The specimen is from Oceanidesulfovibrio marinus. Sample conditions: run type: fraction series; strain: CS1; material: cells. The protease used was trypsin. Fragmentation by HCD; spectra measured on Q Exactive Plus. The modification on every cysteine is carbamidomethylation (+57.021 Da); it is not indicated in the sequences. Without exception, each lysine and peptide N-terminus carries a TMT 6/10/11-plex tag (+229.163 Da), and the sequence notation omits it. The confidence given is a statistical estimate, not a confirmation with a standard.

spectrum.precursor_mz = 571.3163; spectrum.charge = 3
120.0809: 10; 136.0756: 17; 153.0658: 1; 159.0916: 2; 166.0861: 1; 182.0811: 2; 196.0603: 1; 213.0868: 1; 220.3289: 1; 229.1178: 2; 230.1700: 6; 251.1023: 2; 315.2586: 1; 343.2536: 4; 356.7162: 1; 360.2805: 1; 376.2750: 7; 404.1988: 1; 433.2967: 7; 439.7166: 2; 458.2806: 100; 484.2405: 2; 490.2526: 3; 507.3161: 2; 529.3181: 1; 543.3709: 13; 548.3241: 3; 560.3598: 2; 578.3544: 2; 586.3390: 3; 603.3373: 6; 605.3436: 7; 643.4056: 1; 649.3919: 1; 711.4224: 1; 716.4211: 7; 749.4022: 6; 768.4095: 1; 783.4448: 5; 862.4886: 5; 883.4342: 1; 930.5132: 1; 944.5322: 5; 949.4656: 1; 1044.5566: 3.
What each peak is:
376.2750,y1+
433.2967,y2+
548.3241,y3+
605.3436,y4+
768.4095,y5+
883.4342,y6+
490.2526,b2+
603.3373,b3+
716.4211,b4+
944.5322,b6+
136.0756,immonium Y
230.1700,tag ion
Likeliest peptide: MEILLDYGDGK
How sure: almost certain
Also possible: nothing close
Modifications: only the fixed ones
Monoisotopic mass: 1710.9268 Da
Explained intensity: 27%
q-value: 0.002
Observed mass: 1710.927 Da
Specificity: one end was not made by the enzyme
Stretches of unproven order: M1-E2